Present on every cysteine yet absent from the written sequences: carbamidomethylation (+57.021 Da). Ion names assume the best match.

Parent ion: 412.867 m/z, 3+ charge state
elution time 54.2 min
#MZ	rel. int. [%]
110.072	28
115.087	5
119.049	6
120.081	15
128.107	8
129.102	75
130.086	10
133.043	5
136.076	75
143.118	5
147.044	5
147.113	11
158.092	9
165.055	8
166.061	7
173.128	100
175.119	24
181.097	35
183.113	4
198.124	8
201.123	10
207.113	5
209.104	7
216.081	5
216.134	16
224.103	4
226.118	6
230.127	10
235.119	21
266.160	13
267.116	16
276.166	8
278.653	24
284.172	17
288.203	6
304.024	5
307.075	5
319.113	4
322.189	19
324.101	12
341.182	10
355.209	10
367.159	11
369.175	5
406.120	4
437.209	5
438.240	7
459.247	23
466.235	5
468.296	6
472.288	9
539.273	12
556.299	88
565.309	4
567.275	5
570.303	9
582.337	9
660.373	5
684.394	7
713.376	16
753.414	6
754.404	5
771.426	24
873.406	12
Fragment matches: y1 +K (147.11), y2 +H (284.17), y3 +A (355.21), y4 +L (468.30), y5 +N (582.34), y6 +M (713.38), y7 +C (873.41), y7 2+ (437.21), b2 +SI (201.12), y1-H2O (129.10), y1-NH3 (130.09), y2-H2O (266.16), y5-NH3 (565.31), b2-H2O (183.11), a2 (173.13), internal LAH (322.19), internal CMN (406.12), imm H (110.07), imm C(cam) (133.04), imm Y (136.08)
First choice: SIYCMNLAHK
Certainty: 0.99
Close rivals: none
Molecular formula: C53H85N15O15S2 | Intensity explained: 45% | Backbone bonds with an ion: 8 of 9 | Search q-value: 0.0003 | Precursor neutral mass: 1235.579 Da | Order not fixed by the main ion series: S1-I2

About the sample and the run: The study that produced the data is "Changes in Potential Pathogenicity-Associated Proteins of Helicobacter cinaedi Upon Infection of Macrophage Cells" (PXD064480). The sample comes from Helicobacter cinaedi CCUG 18818 = ATCC BAA-847. Experimental condition: strain: ATCC BAA-847. enzyme=trypsin. Acquisition was done on Q Exactive HF.